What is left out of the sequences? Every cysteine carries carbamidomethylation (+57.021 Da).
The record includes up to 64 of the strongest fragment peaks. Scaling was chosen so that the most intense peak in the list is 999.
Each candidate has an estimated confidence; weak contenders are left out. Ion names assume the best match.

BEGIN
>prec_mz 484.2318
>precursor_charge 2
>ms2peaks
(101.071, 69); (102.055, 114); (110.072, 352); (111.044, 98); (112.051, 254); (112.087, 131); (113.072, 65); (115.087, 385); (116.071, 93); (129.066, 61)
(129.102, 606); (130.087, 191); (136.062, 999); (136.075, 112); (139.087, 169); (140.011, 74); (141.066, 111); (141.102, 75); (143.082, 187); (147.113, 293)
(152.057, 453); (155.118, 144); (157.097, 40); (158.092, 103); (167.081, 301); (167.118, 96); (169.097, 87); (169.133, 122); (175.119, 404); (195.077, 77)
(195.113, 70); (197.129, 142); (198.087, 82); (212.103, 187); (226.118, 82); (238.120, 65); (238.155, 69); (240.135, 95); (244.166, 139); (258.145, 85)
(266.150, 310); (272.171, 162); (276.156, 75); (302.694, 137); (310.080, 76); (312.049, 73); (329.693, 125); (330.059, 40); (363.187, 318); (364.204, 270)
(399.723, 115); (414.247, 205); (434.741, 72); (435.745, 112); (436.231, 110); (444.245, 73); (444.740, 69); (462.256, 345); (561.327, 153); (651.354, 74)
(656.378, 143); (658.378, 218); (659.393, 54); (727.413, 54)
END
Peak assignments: imm E (102.06) | a2 (115.09) | y1-H2O (129.10) | y1-NH3 (130.09) | b2 (143.08) | y1 (147.11) | b3-H3PO4 (212.10) | y2-H2O (258.15) | y2 (276.16) | b3 (310.08) | y6++ (329.69) | y3 (363.19) | y7-H3PO4++ (364.20) | y8-H3PO4++ (399.72) | y4-H2O (444.25) | y4 (462.26) | y5 (561.33) | y6 (658.38)
Plausible peptides:
* AAS[Phospho]PVVSEK [high, 90%]
Modified residues: phosphorylation on S3; Formula: C38H67N10O17P; Error: +6.9 ppm; Bond coverage: 7 of 8; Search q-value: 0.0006; Protein's organism: Neurospora crassa; Observed mass: 966.449 Da; Order not fixed by the main ion series: none

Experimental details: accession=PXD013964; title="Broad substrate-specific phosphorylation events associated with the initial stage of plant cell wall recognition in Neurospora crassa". Source organism: Neurospora crassa. Sample conditions: strain: FGSC 2489; genotype: wild type; medium: Vogel's salts, pre-grown on 2% sucrose; treatment: D-xylose; dose: 2 mM; time: 2 minute; extract: IMAC phosphopeptide enrichment. Digestion: trypsin. The measurements were made on Q Exactive.